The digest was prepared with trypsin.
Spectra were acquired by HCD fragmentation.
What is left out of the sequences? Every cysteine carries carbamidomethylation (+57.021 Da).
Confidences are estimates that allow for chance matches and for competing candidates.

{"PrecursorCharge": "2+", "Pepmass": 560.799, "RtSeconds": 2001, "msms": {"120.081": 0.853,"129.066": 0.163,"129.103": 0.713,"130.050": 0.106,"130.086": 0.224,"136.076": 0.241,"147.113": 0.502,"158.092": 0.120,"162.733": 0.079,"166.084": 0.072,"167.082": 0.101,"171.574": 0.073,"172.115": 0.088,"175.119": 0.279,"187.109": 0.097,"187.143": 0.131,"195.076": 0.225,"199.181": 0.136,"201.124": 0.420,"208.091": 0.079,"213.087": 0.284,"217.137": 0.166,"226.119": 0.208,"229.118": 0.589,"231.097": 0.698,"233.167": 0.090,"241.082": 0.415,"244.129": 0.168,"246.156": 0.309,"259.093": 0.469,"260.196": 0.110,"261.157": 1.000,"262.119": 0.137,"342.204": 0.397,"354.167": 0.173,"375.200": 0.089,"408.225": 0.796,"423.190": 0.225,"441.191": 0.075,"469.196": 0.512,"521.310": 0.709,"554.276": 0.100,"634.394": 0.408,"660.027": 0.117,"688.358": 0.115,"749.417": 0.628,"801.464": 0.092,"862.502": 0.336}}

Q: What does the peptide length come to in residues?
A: 9 residues.

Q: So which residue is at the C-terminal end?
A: Lysine, K.

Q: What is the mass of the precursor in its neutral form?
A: 1119.583 Da, calculated as (m/z − 1.00728) × 2.

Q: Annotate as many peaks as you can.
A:
m/z 147.113: y1+
m/z 261.157: y2+
m/z 408.225: y3+
m/z 521.310: y4+
m/z 634.394: y5+
m/z 749.417: y6+
m/z 862.502: y7+
m/z 259.093: b2+
m/z 129.103: y1-H2O+
m/z 130.086: y1-NH3+
m/z 244.129: y2-NH3+
m/z 241.082: b2-H2O+
m/z 354.167: b3-H2O+
m/z 469.196: b4-H2O+
m/z 231.097: a2+
m/z 201.124: int(LD-CO)
m/z 229.118: int(LD)
m/z 262.119: int(FN)
m/z 342.204: int(LDI)
m/z 120.081: immonium F

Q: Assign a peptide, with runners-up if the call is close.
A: EELDILFNK
Posterior probability: 99%
Runners-up: none close

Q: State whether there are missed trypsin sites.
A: Zero missed sites.

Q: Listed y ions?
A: y1, y2, y3, y4, y5, y6 and y7.